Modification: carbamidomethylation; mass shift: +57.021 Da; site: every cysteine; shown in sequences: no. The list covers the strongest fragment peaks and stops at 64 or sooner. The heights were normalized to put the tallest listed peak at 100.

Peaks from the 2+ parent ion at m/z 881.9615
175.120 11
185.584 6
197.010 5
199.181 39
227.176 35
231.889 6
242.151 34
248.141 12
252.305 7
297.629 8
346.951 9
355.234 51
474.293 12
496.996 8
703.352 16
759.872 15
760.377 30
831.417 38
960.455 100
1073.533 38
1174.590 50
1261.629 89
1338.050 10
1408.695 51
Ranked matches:
1. LLQFSTIQ(+0.98)QNDWLR | 95%
Mods: deamidation on Q8; Share of listed intensity explained: 88%; Backbone bonds with an ion: 9 of 13; Protein's organism: Homo sapiens; Neutral mass: 1761.908 Da; Residues whose order the peaks leave open: S5-T6, D11-L13
Annotation: y1 at 175.120; y5 at 703.352; y6 at 831.417; y7 at 960.455; y8 at 1073.533; y10 at 1261.629; y11 at 1408.695; b2 at 227.176; b3 at 355.234; b10 at 1174.590; y12-H2O++ at 759.872; y12-NH3++ at 760.377; a2 at 199.181; LQ internal at 242.151

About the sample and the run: The analysed material came from Homo sapiens. Protein digestion was performed with trypsin. Fragmented by HCD.